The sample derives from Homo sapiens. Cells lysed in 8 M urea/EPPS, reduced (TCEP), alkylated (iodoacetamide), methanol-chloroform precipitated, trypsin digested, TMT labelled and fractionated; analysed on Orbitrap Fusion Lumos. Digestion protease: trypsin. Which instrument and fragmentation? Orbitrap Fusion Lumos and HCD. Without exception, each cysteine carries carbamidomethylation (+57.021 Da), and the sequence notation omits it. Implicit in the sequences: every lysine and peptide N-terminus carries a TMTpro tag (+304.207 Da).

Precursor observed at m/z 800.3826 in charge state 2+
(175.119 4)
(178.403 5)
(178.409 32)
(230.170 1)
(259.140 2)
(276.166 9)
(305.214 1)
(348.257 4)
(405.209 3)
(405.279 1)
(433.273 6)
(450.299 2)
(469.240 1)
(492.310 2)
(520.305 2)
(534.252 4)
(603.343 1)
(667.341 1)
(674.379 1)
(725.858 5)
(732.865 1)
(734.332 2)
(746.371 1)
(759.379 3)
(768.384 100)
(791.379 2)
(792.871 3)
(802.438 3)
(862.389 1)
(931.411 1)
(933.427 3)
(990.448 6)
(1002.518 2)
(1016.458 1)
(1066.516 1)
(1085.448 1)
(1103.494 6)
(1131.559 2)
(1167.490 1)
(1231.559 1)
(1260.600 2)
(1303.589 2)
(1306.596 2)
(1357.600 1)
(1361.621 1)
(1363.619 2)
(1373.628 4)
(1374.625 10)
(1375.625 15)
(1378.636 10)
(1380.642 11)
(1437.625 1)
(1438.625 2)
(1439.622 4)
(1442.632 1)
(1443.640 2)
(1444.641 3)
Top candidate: QSM[Oxidation]AQAEEETR - 99%
Mods: oxidation on M3
Chemical formula: C57[13C]7H107N17[15N]2O26S
Monoisotopic mass: 1598.7531 Da
Error: -1.5 ppm
Protein: RNA polymerase II elongation factor ELL (ELL, P55199)
Species: Homo sapiens
Precursor neutral mass: 1598.751 Da
Explained peaks:
175.119,y1
276.166,y2
405.209,y3
534.252,y4
734.332,y6
862.389,y7
933.427,y8
1167.490,y10
433.273,b1
520.305,b2
667.341,b3
1066.516,b7
259.140,y2-NH3
1016.458,y9-CH4SO
1103.494,y10-CH4SO
603.343,b3-CH4SO
674.379,b4-CH4SO
802.438,b5-CH4SO
1002.518,b7-CH4SO
1131.559,b8-CH4SO
1260.600,b9-CH4SO
1306.596,b9-H2O
405.279,a1
492.310,a2
768.384,precursor-CH4SO(2+)
791.379,precursor-H2O(2+)
305.214,whole tag